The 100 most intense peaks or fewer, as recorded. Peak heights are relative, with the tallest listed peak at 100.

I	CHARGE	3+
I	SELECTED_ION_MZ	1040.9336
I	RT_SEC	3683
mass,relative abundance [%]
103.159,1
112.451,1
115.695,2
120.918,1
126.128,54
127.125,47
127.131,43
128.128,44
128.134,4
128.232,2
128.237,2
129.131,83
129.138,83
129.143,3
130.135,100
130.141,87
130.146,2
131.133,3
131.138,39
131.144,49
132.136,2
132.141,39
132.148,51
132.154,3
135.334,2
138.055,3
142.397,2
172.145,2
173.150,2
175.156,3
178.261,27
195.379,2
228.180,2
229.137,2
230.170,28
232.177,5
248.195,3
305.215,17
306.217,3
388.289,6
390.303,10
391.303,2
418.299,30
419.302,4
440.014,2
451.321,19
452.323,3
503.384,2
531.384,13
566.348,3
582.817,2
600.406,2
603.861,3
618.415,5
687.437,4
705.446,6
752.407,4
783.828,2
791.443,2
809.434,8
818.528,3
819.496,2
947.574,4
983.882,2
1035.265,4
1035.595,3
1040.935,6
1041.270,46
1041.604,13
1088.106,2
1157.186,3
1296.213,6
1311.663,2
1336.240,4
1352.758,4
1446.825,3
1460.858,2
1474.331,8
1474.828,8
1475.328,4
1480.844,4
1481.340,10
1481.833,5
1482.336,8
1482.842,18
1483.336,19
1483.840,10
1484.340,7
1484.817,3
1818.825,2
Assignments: 130.135 -> reporter; 130.141 -> reporter; 129.131 -> reporter; 129.138 -> reporter; 126.128 -> reporter; 132.148 -> reporter; 131.144 -> reporter; 127.125 -> reporter; 128.128 -> reporter; 127.131 -> reporter; 131.138 -> reporter; 132.141 -> reporter; 418.299 -> b1; 451.321 -> y1; 305.215 -> whole tag; 531.384 -> b2; 390.303 -> a1; 809.434 -> y5; 1040.935 -> p^3; 705.446 -> b4; 618.415 -> b3; 1035.265 -> p-NH3^3; 947.574 -> b6; 687.437 -> b4-H2O; 752.407 -> y4; 419.302 -> b1 13C; 128.134 -> reporter; 566.348 -> y2; 132.154 -> reporter; 129.143 -> reporter; 452.323 -> y1 13C; 1035.595 -> p-NH3^3 13C; 306.217 -> whole tag 13C; 1484.817 -> y8; 818.528 -> b5; 131.133 -> reporter; 503.384 -> a2; 391.303 -> a1 13C; 130.146 -> reporter; 600.406 -> b3-H2O; 132.136 -> reporter
Candidate: (tmtpro)-IISSIEQK(tmtpro)EENK(tmtpro)GGEDK(tmtpro)
Assignment confidence: 99%
Also possible: none
Elemental formula: C111[13C]28H234N26[15N]8O44; Precursor error: -1.0 ppm; Explained intensity: 75%; Backbone bonds with an ion: 11 of 16; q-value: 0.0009; Species: Mus musculus; Observed mass: 3119.779 Da; Stretches of unproven order: Q7-E9, E10-K12, G14-E15

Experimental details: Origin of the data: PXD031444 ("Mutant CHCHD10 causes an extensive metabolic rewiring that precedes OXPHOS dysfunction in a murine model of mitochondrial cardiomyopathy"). The sample originates from Mus musculus. The sample: material: heart. Proteins were digested with trypsin. Acquisition: HCD on Orbitrap Fusion Lumos.